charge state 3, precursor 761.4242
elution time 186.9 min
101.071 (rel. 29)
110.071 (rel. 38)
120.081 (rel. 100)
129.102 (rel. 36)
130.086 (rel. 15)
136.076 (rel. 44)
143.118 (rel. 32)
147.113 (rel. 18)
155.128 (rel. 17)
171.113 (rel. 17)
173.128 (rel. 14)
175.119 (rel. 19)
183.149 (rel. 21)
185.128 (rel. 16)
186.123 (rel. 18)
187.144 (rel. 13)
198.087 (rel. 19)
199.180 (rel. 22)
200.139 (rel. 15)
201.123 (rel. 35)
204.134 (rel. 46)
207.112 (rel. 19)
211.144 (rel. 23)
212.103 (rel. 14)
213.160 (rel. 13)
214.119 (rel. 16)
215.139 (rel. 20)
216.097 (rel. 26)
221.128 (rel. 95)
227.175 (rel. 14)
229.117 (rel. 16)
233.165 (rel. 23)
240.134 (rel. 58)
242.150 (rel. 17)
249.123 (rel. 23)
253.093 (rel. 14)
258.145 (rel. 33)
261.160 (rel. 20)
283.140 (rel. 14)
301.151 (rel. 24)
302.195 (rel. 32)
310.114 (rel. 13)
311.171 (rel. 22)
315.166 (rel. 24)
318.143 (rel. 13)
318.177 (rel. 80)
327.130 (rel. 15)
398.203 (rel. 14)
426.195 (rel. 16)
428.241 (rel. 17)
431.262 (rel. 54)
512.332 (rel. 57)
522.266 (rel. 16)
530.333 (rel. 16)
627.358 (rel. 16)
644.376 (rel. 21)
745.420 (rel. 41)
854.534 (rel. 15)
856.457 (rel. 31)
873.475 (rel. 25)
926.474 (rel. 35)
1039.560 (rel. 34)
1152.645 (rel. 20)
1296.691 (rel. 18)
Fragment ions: 147.113 (y1) | 204.134 (y2) | 318.177 (y3) | 431.262 (y4) | 530.333 (y5) | 644.376 (y6) | 745.420 (y7) | 873.475 (y8) | 258.145 (b3) | 926.474 (b9) | 1039.560 (b10) | 1152.645 (b11) | 1296.691 (b13) | 129.102 (y1-H2O) | 130.086 (y1-NH3) | 186.123 (y2-H2O) | 301.151 (y3-NH3) | 856.457 (y8-NH3) | 428.241 (y8-H2O++) | 240.134 (b3-H2O) | 143.118 (internal GI-CO) | 171.113 (internal GI) | 173.128 (internal SL-CO) | 198.087 (internal TN-H2O) | 199.180 (internal IL-CO) | 201.123 (internal SL) | 213.160 (internal LV) | 214.119 (internal NV) | 216.097 (internal TN) | 227.175 (internal IL) | 233.165 (internal LF-CO) | 242.150 (internal IQ) | 253.093 (internal DH) | 261.160 (internal LF) | 310.114 (internal DHG) | 315.166 (internal TNV) | 101.071 (Q immonium) | 110.071 (H immonium) | 120.081 (F immonium)
Call: GSLFLVDHGILSGIQTNVINGK (99%)
Molecular formula: C102H168N28O31
Precursor mass error: +3.4 ppm
Matched intensity: 66%
Cleavages seen: 13 of 21
From protein: Polyunsaturated fatty acid lipoxygenase ALOX15B (ALOX15B, O15296)
Location: 285-306
Species: Homo sapiens
Precursor neutral mass: 2281.251 Da
Order not shown by the fragments: G1-L3, F4-G9, S12-G13

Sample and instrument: The sample comes from Homo sapiens. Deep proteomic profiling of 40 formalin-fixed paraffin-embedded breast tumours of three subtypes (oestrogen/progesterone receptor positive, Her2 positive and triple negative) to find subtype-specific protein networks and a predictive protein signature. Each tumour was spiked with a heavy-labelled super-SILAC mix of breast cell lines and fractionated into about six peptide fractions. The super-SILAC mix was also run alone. Recorded for this sample: material: breast tumour tissue (FFPE) spiked with super-SILAC mix. The peptides come from proteins digested with trypsin. Fragmentation was done with HCD.